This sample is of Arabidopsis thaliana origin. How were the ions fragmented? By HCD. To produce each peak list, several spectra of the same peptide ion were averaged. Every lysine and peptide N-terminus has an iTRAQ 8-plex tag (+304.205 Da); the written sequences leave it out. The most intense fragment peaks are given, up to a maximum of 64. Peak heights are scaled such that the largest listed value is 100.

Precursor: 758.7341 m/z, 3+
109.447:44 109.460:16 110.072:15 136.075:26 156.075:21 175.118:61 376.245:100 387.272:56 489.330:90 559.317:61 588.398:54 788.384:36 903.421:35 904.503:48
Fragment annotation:
m/z 175.118: y1
m/z 376.245: b1
m/z 387.272: y3
m/z 489.330: b2
m/z 559.317: y5
m/z 588.398: b3
m/z 788.384: y7
m/z 903.421: y8
m/z 904.503: b6
Match: AIVNSDLGVTPN[+0.9840]NDGDVIR [probable]
Modified residues: deamidation on N12; Chemical formula: C89[13C]7H160N27[15N]O35; Calculated monoisotopic mass: 2273.1806 Da; Intensity explained: 82%; Cleavages seen: 9 of 18; Protein match: Ribosome-recycling factor, chloroplastic (RRF, Q9M1X0); Residues whose order the peaks leave open: N4-D6, L7-P11, N13-D14, G15-D16, V17-I18